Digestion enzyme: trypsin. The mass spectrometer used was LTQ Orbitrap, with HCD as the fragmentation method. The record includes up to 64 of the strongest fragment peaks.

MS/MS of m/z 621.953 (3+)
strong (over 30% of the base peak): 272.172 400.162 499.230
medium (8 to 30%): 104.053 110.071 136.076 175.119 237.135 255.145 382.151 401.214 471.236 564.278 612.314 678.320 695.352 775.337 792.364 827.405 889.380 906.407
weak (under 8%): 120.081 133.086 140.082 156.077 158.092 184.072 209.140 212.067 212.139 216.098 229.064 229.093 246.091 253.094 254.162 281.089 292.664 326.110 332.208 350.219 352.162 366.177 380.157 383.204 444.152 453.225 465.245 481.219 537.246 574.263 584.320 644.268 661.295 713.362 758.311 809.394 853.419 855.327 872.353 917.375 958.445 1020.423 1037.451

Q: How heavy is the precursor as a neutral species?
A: The calculation (m/z − 1.00728) × 3 returns 1862.837 Da.

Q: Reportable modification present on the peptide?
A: Nope.

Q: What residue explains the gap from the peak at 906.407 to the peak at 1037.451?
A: The spacing of 131.044 matches methionine (M), whose residue mass is 131.040.

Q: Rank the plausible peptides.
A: FDHVITNMNNNYEPR
ID confidence: firm

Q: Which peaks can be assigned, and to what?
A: 104.053 M immonium, 110.071 H immonium, 120.081 F immonium, 136.076 Y immonium, 158.092 y1-NH3, 175.119 y1, 209.140 int(HV-CO), 216.098 int(TN), 229.093 int(NN), 237.135 int(HV), 246.091 int(NM), 253.094 int(DH), 254.162 y2-H2O, 255.145 y2-NH3, 272.172 y2, 350.219 int(HVI), 352.162 int(DHV), 382.151 b3-H2O, 383.204 y3-H2O, 400.162 b3, 401.214 y3, 465.245 int(DHVI), 471.236 a4, 481.219 b4-H2O, 499.230 b4, 564.278 y4, 584.320 a5, 612.314 b5, 661.295 y5-NH3, 678.320 y5, 695.352 b6-H2O, 713.362 b6, 775.337 y6-NH3, 792.364 y6, 809.394 b7-H2O, 827.405 b7, 889.380 y7-NH3, 906.407 y7, 958.445 b8, 1020.423 y8-NH3, 1037.451 y8

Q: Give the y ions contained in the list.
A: y1, y2, y3, y4, y5, y6, y7 and y8.